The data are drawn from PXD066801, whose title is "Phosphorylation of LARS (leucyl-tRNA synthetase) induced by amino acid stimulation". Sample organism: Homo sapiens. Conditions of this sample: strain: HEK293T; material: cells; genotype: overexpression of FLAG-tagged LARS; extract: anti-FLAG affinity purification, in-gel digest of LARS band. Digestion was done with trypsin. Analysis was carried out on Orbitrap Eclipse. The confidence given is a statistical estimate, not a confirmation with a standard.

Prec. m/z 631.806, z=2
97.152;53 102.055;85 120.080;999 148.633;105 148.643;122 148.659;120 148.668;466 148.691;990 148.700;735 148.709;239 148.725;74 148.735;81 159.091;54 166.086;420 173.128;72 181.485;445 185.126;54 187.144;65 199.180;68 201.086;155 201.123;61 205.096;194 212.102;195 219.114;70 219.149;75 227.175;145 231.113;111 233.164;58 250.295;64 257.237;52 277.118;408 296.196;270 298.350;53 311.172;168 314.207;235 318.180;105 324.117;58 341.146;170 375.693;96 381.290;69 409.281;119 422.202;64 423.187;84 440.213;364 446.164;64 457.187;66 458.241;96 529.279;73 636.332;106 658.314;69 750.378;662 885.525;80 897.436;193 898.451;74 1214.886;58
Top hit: NPEVPVNFAEF - 99%
Mods: none | Molecular formula: C59H83N13O18 | Theoretical neutral mass: 1261.5979 Da | Share of listed intensity explained: 44% | Backbone bonds with an ion: 7 of 10 | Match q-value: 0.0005 | Precursor neutral mass: 1261.597 Da | Specificity: one end was not made by the enzyme | Order not shown by the fragments: N1-P2, P5-V6, A9-E10
Ion assignments:
97.152;53[?] 102.055;85[Imm-E] 120.080;999[Imm-F] 148.633;105[?] 148.643;122[?] 148.659;120[?] 148.668;466[?] 148.691;990[?] 148.700;735[?] 148.709;239[?] 148.725;74[?] 148.735;81[?] 159.091;54[?] 166.086;420[y1] 173.128;72[?] 181.485;445[?] 185.126;54[?] 187.144;65[?] 199.180;68[?] 201.086;155[?] 201.123;61[?] 205.096;194[?] 212.102;195[b2] 219.114;70[?] 219.149;75[?] 227.175;145[?] 231.113;111[?] 233.164;58[?] 250.295;64[?] 257.237;52[?] 277.118;408[y2-H2O] 296.196;270[internal-VPV] 298.350;53[?] 311.172;168[internal-PVN] 314.207;235[?] 318.180;105[?] 324.117;58[b3-NH3] 341.146;170[b3] 375.693;96[?] 381.290;69[?] 409.281;119[?] 422.202;64[b4-H2O] 423.187;84[b4-NH3] 440.213;364[b4] 446.164;64[?] 457.187;66[?] 458.241;96[internal-PVNF] 529.279;73[internal-PVNFA] 636.332;106[b6] 658.314;69[internal-PVNFAE] 750.378;662[b7] 885.525;80[?] 897.436;193[b8] 898.451;74[?] 1214.886;58[?]